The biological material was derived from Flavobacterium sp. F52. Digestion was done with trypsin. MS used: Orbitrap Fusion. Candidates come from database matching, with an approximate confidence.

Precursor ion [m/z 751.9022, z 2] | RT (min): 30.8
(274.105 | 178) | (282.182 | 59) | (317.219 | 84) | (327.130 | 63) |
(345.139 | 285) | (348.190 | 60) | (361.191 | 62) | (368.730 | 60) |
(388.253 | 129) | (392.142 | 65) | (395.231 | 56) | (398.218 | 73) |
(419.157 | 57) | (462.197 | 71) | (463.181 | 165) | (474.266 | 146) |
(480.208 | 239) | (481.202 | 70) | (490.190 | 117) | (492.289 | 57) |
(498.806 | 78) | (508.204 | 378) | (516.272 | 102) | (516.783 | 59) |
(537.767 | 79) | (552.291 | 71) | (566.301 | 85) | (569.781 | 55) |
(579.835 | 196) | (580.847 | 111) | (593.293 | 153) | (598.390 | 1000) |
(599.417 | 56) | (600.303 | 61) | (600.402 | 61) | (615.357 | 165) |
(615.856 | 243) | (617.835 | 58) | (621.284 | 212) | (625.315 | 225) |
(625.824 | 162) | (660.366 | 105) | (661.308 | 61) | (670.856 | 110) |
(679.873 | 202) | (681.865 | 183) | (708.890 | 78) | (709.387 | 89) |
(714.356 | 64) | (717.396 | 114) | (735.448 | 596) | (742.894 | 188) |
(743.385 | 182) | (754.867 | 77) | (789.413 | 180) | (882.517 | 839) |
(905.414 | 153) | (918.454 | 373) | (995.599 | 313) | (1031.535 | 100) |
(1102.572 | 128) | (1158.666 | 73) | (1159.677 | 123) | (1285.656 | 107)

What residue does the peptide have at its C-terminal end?
It is lysine (K).

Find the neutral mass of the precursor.
By the relation M = (m/z − 1.00728) × 2, M is 1501.790 Da.

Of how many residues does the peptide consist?
14 residues in total.

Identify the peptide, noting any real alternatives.
* SGEAYIFHPIAVAK	secure

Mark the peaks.
b3+ 274.105, PIA internal 282.182, y3+ 317.219, b4-H2O+ 327.130, b4+ 345.139, AYI internal 348.190, y4+ 388.253, IFH internal 398.218, a5+ 480.208, b5-H2O+ 490.190, b5+ 508.204, y10++ 579.835, a6+ 593.293, y6+ 598.390, y11++ 615.357, y11++ isotope 615.856, b6+ 621.284, y12++ 679.873, y7+ 735.448, p-H2O++ 742.894, p-NH3++ 743.385, y8+ 882.517, b8+ 905.414, y9+ 995.599, y10+ 1158.666, b12+ 1285.656
Probable second peptide in the scan: AALFAIEEVKEER, 2+, precursor 752.90. Ions: b5+ 474.266, y5+ 660.366, y6+ 789.413, y7+ 918.454, y8+ 1031.535, y9+ 1102.572